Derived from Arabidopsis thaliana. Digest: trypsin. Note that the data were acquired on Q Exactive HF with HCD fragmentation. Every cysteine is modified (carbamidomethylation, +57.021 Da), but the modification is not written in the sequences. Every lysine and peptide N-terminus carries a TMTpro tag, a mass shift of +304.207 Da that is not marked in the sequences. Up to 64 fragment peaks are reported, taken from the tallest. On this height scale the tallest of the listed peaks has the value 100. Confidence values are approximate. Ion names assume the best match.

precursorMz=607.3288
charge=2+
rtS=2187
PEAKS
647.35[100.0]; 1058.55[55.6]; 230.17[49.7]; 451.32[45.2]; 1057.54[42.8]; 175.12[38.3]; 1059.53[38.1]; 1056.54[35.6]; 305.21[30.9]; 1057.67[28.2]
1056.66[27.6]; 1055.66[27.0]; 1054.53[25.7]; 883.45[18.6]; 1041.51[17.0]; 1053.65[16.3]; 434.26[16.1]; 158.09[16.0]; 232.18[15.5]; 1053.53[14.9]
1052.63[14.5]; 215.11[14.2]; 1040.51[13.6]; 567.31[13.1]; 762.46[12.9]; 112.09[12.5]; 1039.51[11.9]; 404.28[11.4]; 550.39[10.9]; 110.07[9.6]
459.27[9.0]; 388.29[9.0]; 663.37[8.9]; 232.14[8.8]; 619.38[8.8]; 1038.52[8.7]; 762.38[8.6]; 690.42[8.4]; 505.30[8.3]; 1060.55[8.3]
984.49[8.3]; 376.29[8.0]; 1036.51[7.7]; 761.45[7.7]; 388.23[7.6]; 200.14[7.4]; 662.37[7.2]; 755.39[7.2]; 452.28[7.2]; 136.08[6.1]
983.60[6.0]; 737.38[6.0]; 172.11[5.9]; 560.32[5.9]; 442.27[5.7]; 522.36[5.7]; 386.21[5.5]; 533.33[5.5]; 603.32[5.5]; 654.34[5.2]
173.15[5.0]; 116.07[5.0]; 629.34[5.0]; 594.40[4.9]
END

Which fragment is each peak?
175.12 = y_1 +R; 232.14 = y_2 +G; 388.23 = y_4 +GV; 459.27 = y_5 +A; 560.32 = y_6 +T; 647.35 = y_7 +S; 762.38 = y_8 +D; 452.28 = b_1 +F; 567.31 = b_2 +D; 654.34 = b_3 +S; 755.39 = b_4 +T; 883.45 = b_6 +AG; 158.09 = y_1-17; 215.11 = y_2-17; 629.34 = y_7-18; 737.38 = b_4-18; 112.09 = Imm-R-17; 305.21 = tag ion

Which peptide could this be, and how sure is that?
- FDSTAGVGR, 99%

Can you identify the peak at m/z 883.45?
The ion at m/z 883.45 is b_6, corresponding to the first 6 residues (FDSTAG), charge 1+.

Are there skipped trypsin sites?
No missed cleavages.

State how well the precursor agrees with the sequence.
The calculated m/z is 607.3284, so the error is +0.6 ppm.